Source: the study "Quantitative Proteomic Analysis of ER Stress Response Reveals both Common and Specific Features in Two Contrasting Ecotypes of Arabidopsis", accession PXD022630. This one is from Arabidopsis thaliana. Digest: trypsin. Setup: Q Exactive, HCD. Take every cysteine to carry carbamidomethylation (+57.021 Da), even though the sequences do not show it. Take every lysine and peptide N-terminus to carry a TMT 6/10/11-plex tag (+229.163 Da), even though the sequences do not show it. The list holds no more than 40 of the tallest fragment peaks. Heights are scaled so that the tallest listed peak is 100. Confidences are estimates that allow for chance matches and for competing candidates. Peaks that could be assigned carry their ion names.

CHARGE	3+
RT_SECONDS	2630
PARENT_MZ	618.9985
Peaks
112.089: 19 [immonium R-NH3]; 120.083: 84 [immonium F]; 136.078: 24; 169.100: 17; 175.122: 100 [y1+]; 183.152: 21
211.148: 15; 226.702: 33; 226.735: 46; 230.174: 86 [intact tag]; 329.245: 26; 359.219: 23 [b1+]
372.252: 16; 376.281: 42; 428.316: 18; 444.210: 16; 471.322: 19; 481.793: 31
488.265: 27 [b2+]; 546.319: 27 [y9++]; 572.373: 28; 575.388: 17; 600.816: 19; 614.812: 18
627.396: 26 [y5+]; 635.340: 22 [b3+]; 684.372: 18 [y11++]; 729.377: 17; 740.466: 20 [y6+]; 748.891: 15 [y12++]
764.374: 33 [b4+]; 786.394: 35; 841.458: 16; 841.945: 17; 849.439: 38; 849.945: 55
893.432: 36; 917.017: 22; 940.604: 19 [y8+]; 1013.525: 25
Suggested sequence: EEFEEISIPILER with a sodium ion in place of a proton (+21.982 Da) (unlocalised)
Confidence: good, 90%
Precursor neutral mass: 1853.974 Da